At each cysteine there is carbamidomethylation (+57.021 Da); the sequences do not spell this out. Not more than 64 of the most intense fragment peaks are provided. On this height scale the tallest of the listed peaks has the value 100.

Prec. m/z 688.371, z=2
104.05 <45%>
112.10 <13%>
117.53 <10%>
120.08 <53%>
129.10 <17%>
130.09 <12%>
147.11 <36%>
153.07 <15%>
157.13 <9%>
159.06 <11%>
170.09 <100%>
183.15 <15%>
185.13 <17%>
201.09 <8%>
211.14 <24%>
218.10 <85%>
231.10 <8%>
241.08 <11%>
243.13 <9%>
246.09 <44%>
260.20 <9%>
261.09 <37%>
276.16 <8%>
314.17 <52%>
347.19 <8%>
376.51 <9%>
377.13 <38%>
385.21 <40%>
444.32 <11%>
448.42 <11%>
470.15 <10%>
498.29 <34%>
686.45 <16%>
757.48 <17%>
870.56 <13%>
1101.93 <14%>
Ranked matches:
* NMMEIALEAIIK, 0.99
Mods: none
Share of listed intensity explained: 50%
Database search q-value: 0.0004
From protein: Uridine phosphorylase (deoD, S6A9A9)
Protein positions: 222-233
Measured neutral mass: 1374.727 Da
Order taken from the database: N1-M2, L7-E8, A9-I10
Peak identities: 104.05 [immonium M], 129.10 [y1-H2O], 130.09 [y1-NH3], 147.11 [y1], 218.10 [a2], 246.09 [b2], 260.20 [y2], 314.17 [internal-EIA], 377.13 [b3], 385.21 [internal-ALEA], 444.32 [y4], 686.45 [y6], 757.48 [y7], 870.56 [y8]

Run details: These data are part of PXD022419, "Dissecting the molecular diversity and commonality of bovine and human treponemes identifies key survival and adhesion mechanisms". The digest was prepared with trypsin. Analysis was carried out on Q Exactive.